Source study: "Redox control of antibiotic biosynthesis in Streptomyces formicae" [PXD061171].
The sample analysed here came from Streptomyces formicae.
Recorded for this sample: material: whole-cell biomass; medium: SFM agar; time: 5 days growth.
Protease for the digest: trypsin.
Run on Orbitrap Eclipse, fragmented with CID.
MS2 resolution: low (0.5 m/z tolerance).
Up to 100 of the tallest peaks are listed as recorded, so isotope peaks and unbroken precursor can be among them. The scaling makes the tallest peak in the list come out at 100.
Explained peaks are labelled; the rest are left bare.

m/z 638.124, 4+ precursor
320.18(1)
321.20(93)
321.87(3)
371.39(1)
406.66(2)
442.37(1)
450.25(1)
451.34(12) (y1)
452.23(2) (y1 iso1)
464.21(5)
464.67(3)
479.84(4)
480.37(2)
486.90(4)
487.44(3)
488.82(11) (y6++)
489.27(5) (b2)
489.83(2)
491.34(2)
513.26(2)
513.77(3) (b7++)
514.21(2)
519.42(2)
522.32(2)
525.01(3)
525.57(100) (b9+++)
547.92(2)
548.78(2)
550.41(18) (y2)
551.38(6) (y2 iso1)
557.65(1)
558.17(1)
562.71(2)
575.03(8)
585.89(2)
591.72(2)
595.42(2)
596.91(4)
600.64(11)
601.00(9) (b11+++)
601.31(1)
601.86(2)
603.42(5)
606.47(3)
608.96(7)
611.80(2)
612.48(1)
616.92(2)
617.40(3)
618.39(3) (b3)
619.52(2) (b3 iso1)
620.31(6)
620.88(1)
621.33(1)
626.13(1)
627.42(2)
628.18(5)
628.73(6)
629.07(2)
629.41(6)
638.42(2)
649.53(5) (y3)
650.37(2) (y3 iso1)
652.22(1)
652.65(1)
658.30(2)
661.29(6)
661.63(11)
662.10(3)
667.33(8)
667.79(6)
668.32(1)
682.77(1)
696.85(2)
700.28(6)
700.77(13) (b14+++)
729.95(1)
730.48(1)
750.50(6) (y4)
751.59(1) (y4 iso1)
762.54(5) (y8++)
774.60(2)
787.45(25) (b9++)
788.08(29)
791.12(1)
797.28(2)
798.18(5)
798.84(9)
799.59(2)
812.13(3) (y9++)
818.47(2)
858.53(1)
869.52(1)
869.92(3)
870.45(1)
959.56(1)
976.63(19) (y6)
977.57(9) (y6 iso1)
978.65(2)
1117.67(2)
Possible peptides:
1. [TMTpro]-AIEGHDVK[TMTpro]DPETVVK[TMTpro] (confidence 0.99)
Modified residues: a TMTpro tag on the N-terminus, a TMTpro tag on K8 and a TMTpro tag on K15 | Elemental formula: C95[13C]21H192N22[15N]6O34 | Share of listed intensity explained: 43% | Bond coverage: 9 of 14 | Observed mass: 2548.467 Da | Cleavage: one end was not made by the enzyme | Order not shown by the fragments: A1-I2, G4-D6, K8-D9, P10-E11